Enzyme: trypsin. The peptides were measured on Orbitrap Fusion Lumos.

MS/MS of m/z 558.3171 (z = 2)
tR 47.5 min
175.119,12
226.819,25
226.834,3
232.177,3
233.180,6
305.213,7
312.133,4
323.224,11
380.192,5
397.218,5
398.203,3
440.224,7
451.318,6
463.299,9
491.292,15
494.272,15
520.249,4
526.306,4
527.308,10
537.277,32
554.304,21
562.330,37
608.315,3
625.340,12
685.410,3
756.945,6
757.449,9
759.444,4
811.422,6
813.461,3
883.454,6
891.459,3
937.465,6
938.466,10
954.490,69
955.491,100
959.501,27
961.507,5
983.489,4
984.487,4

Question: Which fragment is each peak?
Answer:
562.330 b_2
537.277 y_5-NH3
554.304 y_5
491.292 b_1
175.119 y_1
625.340 y_6
463.299 a_1
305.213 tag ion
440.224 y_4-NH3
380.192 internal PPGQ
813.461 b_5
608.315 y_6-NH3

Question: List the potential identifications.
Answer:
1. (+304.21)-WAPPGQR (confidence 98%)

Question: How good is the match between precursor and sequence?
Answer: The theoretical value, m/z 558.3177, yields a relative error of -1.0 ppm.

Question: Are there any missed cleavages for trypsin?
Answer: No missed sites.

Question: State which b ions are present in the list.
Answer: b1, b2 and b5.

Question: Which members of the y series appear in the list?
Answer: y1, y5 and y6.